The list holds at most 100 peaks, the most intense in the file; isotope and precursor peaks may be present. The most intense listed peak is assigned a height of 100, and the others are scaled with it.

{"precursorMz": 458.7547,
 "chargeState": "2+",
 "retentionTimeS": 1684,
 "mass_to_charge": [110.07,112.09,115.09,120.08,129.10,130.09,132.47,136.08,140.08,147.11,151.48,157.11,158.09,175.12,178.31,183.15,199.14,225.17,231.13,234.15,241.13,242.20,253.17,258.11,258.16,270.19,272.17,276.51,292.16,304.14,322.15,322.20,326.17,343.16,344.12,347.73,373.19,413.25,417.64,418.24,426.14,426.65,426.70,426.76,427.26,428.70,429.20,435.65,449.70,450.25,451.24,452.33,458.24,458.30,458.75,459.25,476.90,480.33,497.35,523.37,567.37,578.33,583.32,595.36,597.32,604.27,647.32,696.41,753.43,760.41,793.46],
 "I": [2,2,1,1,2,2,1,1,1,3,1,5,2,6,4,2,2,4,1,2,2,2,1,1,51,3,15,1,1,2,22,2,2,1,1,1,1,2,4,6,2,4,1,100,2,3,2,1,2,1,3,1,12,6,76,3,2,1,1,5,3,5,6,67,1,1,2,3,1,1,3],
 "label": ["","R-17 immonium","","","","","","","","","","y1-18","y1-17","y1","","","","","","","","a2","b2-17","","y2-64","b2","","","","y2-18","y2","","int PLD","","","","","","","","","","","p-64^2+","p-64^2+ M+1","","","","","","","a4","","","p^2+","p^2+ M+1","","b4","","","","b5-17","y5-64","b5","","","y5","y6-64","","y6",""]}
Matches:
- RLPLDM[+15.9949]R (95%)
Elemental formula: C38H69N13O11S
Error: -1.3 ppm
Backbone bonds with an ion: 5 of 6
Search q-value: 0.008
Residues whose order the peaks leave open: P3-L4

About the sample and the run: Species in the dataset: Yarrowia lipolytica and Rhodotorula toruloides. Sample conditions: strain: IFO0880; material: cells; method: label-free data-dependent acquisition, Orbitrap Fusion Lumos. The proteins underwent trypsin digestion. Fragmented using HCD.